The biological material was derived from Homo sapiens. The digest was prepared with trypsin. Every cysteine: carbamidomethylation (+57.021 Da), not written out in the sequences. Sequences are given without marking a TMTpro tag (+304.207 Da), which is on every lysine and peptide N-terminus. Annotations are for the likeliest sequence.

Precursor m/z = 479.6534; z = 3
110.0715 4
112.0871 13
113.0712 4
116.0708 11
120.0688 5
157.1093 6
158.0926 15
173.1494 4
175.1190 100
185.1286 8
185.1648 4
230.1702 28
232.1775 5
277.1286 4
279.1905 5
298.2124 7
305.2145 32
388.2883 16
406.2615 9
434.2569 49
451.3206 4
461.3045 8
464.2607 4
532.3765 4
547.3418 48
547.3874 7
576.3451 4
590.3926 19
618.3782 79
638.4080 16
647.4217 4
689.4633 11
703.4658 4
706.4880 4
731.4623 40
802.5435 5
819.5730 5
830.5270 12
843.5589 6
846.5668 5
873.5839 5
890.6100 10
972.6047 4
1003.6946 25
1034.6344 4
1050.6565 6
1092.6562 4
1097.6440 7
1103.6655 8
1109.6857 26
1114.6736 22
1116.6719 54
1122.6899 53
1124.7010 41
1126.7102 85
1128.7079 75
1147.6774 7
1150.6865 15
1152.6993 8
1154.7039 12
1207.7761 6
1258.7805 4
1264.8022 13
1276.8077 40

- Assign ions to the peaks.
  * 112.0871 = immonium R-NH3
* 157.1093 = y1-H2O
* 158.0926 = y1-NH3
* 175.1190 = y1
* 298.2124 = internal LAL
* 305.2145 = whole tag
* 406.2615 = a1
* 434.2569 = b1
* 547.3418 = b2
* 618.3782 = b3
* 689.4633 = y3-NH3
* 703.4658 = a4
* 706.4880 = y3
* 731.4623 = b4
* 802.5435 = y4-NH3
* 819.5730 = y4
* 830.5270 = b5
* 873.5839 = y5-NH3
* 890.6100 = y5
* 1003.6946 = y6

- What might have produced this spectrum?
  1. ELALVKR | firm, 99%

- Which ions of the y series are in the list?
  y1, y3, y4, y5 and y6.

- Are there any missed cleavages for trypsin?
  The enzyme failed to cut after K6, giving a count of 1.

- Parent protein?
  Cation-dependent mannose-6-phosphate receptor (M6PR, P20645), residues 45 to 51.

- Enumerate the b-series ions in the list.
  b1, b2, b3, b4 and b5.